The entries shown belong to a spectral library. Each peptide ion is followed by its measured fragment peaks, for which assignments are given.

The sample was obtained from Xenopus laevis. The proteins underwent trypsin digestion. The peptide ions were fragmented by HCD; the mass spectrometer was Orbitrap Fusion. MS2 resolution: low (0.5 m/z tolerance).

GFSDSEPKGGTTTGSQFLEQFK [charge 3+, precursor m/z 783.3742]
120.2 [3105] / 129.1 [6921] "y1-H2O" / 130.1 [2606] / 147.0 [4136] "y1"
177.0 [10000] "a2" / 199.2 [4665] / 205.1 [2877] "b2" / 226.1 [3261]
227.1 [2556] / 244.1 [3366] / 261.1 [2893] / 294.1 [3041] "y2"
313.2 [2244] / 350.2 [1322] / 355.1 [1781] / 389.1 [1347] "b4-H2O"
391.2 [2765] / 406.2 [1583] "y6²⁺" / 421.1 [1648] / 422.2 [1582]
423.1 [1450] / 441.0 [2199] / 470.2 [1615] "y7²⁺" / 504.5 [2033]
533.2 [1804] "y4-H2O" / 551.2 [3223] "y4" / 559.9 [1714] / 587.3 [1765]
595.1 [2068] / 602.6 [1898] / 661.5 [3343] / 664.2 [5000] "y5"
665.3 [2137] "y5+i" / 670.3 [4414] / 688.4 [1792] / 718.3 [2405]
727.3 [3985] / 774.6 [2558] / 802.2 [1825] / 811.4 [6348] "y6"
824.4 [1859] / 849.5 [3118] / 854.5 [1730] "y16-H2O²⁺" / 863.5 [7550] "y16²⁺"
902.6 [1995] / 915.4 [1818] / 939.4 [2602] "y7" / 949.5 [2898]
959.4 [2070] / 971.6 [3893] "y18²⁺" / 1008.5 [2811] "y8-H2O" / 1009.4 [4463] "y8-NH3"
1072.2 [3072] "y20²⁺" / 1073.0 [3417] / 1083.4 [4304] "y9" / 1096.5 [2701]
1101.4 [1376] "b21²⁺" / 1141.4 [5105] / 1167.3 [1385] / 1194.4 [1760]
1211.5 [4008] / 1212.5 [1605] / 1322.5 [1932] "b14" / 1500.6 [1497] "y14"
Estimated confidence: firm, 99%

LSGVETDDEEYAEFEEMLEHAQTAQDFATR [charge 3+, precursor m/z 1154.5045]
128.9 [5879] / 130.0 [4539] / 136.1 [3950] "Imm-Y" / 175.1 [2556] "y1"
186.0 [3223] / 201.1 [3174] "b2" / 240.0 [8320] / 258.1 [5420] "b3"
311.2 [2925] / 329.2 [5142] / 347.1 [3147] "y3" / 373.0 [2554]
388.2 [2957] / 458.2 [2627] "a5" / 486.1 [2878] "b5" / 494.3 [4756] "y4"
531.4 [3445] / 685.1 [2742] / 753.0 [3650] / 809.5 [3081]
813.0 [2759] / 842.2 [2681] / 870.8 [4263] / 874.4 [2617] "y15²⁺"
899.6 [2747] / 939.0 [3657] "y16²⁺" / 942.6 [2542] / 952.4 [4646]
962.5 [3003] / 993.9 [2854] / 1007.5 [4680] / 1013.1 [3906]
1015.5 [3904] / 1037.4 [3684] "y9" / 1076.8 [3667] "y18²⁺" / 1093.1 [3738]
1108.4 [5620] "y10" / 1112.5 [6138] "y19²⁺" / 1118.3 [4102] / 1148.4 [5137]
1194.2 [10000] "y20²⁺" / 1244.0 [3054] / 1245.6 [6260] "y11" / 1246.6 [3345] "y11+i"
1249.7 [6553] / 1258.7 [9951] "y21²⁺" / 1299.6 [3123] / 1312.5 [9395]
1314.6 [3193] / 1323.6 [6699] / 1367.7 [3384] / 1372.6 [3354]
1380.8 [3923] "y23²⁺" / 1436.5 [3140] / 1438.3 [6265] "y24²⁺" / 1439.3 [3230]
1487.8 [5435] "y13" / 1488.9 [3896] / 1489.7 [8193] / 1526.2 [5181]
1544.6 [3081] / 1553.1 [6226] "y26²⁺" / 1554.1 [5508] / 1782.1 [2686]
Estimated confidence: firm, 99%

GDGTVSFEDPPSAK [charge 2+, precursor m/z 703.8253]
129.0 [1179] "y1-H2O" / 130.0 [612] / 131.2 [419] / 136.0 [530]
147.0 [660] "y1" / 173.0 [736] "b2" / 223.2 [562] / 230.1 [698] "b3"
244.0 [446] / 251.1 [942] / 285.1 [842] / 295.0 [701]
312.9 [1887] "b4-H2O" / 331.0 [888] "b4" / 339.1 [492] / 367.1 [512]
371.1 [764] / 384.2 [717] "y4-H2O" / 402.1 [1022] "y4" / 403.0 [697]
412.1 [775] "b5-H2O" / 479.1 [399] / 481.1 [911] "y5-H2O" / 499.2 [10000] "y5"
500.2 [2830] "y5+i" / 504.1 [205] / 506.8 [236] / 529.1 [230]
536.7 [206] / 573.9 [212] / 614.2 [657] "y6" / 646.1 [381]
670.3 [402] / 671.3 [895] / 675.3 [441] "y13²⁺" / 676.2 [610]
743.3 [644] "y7" / 744.2 [312] "y7+i" / 781.0 [212] / 802.8 [195]
832.4 [213] / 850.2 [178] / 890.4 [1048] "y8" / 891.3 [406]
892.2 [195] / 912.4 [193] / 954.8 [220] / 959.4 [316] "y9-H2O"
977.3 [3027] "y9" / 978.4 [2457] / 979.4 [194] / 1006.1 [137]
1017.7 [131] / 1033.7 [175] / 1047.4 [138] / 1076.3 [1190] "y10"
1077.4 [615] "y10+i" / 1128.3 [117] / 1145.7 [169] / 1162.6 [155]
1234.6 [108] / 1235.4 [132] / 1278.7 [128] / 1294.5 [112]
Estimated confidence: firm, 99%

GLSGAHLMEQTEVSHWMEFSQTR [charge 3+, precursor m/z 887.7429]
129.1 [1921] / 130.1 [896] / 133.2 [872] / 136.1 [1178]
143.1 [1138] "a2" / 197.1 [995] / 216.1 [893] / 225.1 [897]
226.2 [1630] / 227.1 [2192] / 239.5 [991] / 244.1 [7154]
321.9 [877] / 357.2 [1522] / 373.7 [892] / 433.1 [990]
456.3 [855] / 513.4 [1019] / 514.5 [933] / 523.3 [1471] "b6"
574.5 [866] / 611.9 [1596] / 631.2 [861] / 633.4 [1414]
638.3 [1105] "y5" / 649.1 [1256] / 704.4 [1430] "y11²⁺" / 724.5 [4281] "b19³⁺"
759.4 [1370] "y18³⁺" / 767.3 [1733] "y6 or b8" / 768.5 [1783] / 795.5 [1769]
881.8 [1691] "parent-H2O³⁺" / 883.8 [1362] "y14²⁺" / 898.3 [1841] "y7" / 899.3 [2002]
901.4 [954] / 924.5 [1471] / 940.4 [1062] / 948.3 [1061] "y15²⁺ or b17²⁺"
965.8 [2960] / 966.8 [1592] / 1013.1 [2839] / 1014.1 [2421]
1039.3 [2958] / 1084.5 [2499] "y8" / 1085.5 [2305] / 1089.7 [10000]
1109.6 [1951] / 1114.5 [1454] / 1138.7 [2330] "y18²⁺" / 1139.6 [2053]
1145.3 [4101] / 1153.7 [3271] / 1210.5 [5495] / 1225.6 [1059]
1227.6 [1446] / 1251.7 [1039] / 1254.7 [1395] "b12" / 1255.9 [1110]
1308.5 [1328] "y10" / 1441.8 [891] / 1447.9 [3504] / 1448.9 [2468]
Estimated confidence: firm, 99%

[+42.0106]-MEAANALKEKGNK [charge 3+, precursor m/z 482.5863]
129.1 [5449] "y1-H2O" / 141.0 [5791] / 146.0 [6318] "a1" / 147.1 [2435]
169.1 [3884] / 174.0 [3701] "b1" / 201.1 [3196] / 211.1 [848]
240.1 [979] / 258.1 [1586] / 266.1 [1343] / 272.2 [1204]
300.1 [1014] "y3-H2O" / 303.2 [1180] "b2" / 313.7 [4202] / 318.1 [1320] "y3"
323.2 [1063] / 390.2 [977] / 408.5 [2417] / 419.2 [2268]
444.3 [2284] "y8²⁺" / 446.3 [5605] "y4" / 472.8 [2563] / 501.3 [2810]
508.4 [6001] / 537.0 [4292] "y10²⁺" / 563.5 [2671] "y11-H2O²⁺" / 572.5 [7607] "y11²⁺"
573.2 [2869] / 608.4 [3604] / 626.2 [3601] / 627.5 [3589]
628.3 [4263] / 637.0 [6753] "y12²⁺" / 637.8 [2006] / 703.3 [2124] "y6"
704.3 [1265] "y6+i" / 737.3 [638] / 794.3 [10000] / 795.3 [7148]
796.4 [1934] / 816.3 [1602] "y7" / 817.4 [1058] "y7+i" / 851.4 [787]
875.2 [534] / 887.3 [1015] "y8" / 888.4 [819] / 945.4 [200]
956.4 [256] / 984.4 [355] "y9-NH3" / 985.4 [235] "y9-NH3+i" / 995.3 [235]
998.9 [260] / 1001.4 [812] "y9" / 1002.4 [422] "y9+i" / 1012.4 [136]
1055.5 [185] / 1072.5 [350] "y10" / 1073.5 [330] / 1105.5 [187]
1113.4 [133] / 1126.4 [228] / 1127.5 [220] / 1144.6 [173]
Estimated confidence: firm, 99%